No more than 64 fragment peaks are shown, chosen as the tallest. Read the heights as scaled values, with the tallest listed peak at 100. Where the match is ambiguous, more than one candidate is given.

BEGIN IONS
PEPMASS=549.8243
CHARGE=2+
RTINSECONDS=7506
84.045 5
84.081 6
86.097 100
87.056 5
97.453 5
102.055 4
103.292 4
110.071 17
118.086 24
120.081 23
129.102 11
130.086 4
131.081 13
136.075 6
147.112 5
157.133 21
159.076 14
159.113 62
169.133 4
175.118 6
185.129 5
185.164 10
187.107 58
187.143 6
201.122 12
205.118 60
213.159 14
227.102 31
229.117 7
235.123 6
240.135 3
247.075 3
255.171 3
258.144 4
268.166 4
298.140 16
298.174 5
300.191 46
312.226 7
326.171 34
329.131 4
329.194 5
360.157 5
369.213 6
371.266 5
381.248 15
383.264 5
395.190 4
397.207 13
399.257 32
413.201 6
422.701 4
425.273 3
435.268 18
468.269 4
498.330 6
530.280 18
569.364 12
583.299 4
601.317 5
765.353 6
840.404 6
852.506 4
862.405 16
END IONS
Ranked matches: {"SVLVVAPEVSV": "99%"}
Mods: none
Formula: C50H87N11O16
Theoretical neutral mass: 1097.6332 Da
Precursor error: +0.7 ppm
Matched intensity: 70%
Cleavages seen: 7 of 10
Observed mass: 1097.634 Da
Ion assignments: y1+ 118.086, y2+ 205.118, y5+ 530.280, y6+ 601.317, b2+ 187.107, b3+ 300.191, b4+ 399.257, b5+ 498.330, b6+ 569.364, b4-H2O+ 381.248, a2+ 159.113, a4+ 371.266, int VL-CO 185.164, int EV-CO 201.122, int VL 213.159, int PE 227.102, int EV 229.117, int VAP 268.166, int APE 298.140, int VLV 312.226, int PEV 326.171, int LVVA 383.264, int VAPE 397.207, int PEVS 413.201, immonium E-H2O 84.045, immonium L/I 86.097, immonium E 102.055

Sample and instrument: Peptides were generated by digestion with trypsin. Instrument used: Q Exactive Plus.